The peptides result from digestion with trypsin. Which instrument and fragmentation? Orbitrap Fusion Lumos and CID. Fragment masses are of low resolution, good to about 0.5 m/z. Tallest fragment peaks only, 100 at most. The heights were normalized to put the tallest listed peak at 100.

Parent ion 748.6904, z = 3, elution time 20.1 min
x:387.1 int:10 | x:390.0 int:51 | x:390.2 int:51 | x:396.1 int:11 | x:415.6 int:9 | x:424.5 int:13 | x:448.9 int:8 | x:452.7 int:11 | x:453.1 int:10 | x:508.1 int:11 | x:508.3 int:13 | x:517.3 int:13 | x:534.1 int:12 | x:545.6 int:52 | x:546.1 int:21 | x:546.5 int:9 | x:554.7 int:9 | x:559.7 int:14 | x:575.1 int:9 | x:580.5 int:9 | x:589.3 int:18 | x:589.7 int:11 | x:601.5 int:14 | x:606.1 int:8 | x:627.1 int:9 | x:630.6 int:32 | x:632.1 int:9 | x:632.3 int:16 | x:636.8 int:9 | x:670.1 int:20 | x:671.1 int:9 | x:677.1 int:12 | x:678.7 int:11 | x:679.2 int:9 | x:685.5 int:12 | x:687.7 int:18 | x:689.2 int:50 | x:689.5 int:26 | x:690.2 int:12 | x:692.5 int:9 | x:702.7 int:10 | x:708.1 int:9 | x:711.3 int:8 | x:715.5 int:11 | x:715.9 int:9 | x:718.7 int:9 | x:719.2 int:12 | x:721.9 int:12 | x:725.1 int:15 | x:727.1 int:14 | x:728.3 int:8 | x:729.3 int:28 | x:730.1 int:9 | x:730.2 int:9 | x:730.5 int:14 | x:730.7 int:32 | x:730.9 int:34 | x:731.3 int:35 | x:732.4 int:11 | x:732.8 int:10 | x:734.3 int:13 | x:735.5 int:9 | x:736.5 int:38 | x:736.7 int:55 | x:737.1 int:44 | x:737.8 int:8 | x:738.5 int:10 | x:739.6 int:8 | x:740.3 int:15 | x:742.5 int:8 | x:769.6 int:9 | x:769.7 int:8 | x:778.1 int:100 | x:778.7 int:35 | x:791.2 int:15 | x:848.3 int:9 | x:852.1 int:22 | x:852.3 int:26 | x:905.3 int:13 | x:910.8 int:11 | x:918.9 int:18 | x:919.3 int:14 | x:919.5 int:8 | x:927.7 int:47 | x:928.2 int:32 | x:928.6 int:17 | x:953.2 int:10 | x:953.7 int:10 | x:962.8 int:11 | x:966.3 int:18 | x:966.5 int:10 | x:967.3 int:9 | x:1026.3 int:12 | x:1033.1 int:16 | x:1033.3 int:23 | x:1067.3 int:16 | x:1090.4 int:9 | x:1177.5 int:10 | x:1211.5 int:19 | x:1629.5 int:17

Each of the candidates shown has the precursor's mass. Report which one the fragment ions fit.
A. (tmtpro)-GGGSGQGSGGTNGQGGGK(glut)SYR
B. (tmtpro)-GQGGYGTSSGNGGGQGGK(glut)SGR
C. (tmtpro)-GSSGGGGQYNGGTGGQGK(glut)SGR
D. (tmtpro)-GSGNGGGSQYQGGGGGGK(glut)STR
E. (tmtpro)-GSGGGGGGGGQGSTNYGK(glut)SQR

E. b and y ion matches: 4 for A, 2 for B, 3 for C, 6 for D and 21 for E.

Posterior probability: 0.90
Labelled peaks: 390.0 = y3; 453.1 = b10++; 508.3 = b11-H2O++; 517.3 = b11++; 545.6 = b12++; 589.3 = b13++; 606.1 = y10++; 630.6 = b14-H2O++; 632.3 = y4; 670.1 = y11++; 677.1 = b6; 689.2 = y5; 727.1 = y13++; 734.3 = b7; 778.1 = b16++; 791.2 = b8; 848.3 = b9; 852.3 = y6; 905.3 = b10; 918.9 = b18-H2O++; 927.7 = b18++; 966.3 = y7; 1033.3 = b11; 1067.3 = y8; 1090.4 = b12; 1177.5 = b13; 1211.5 = y10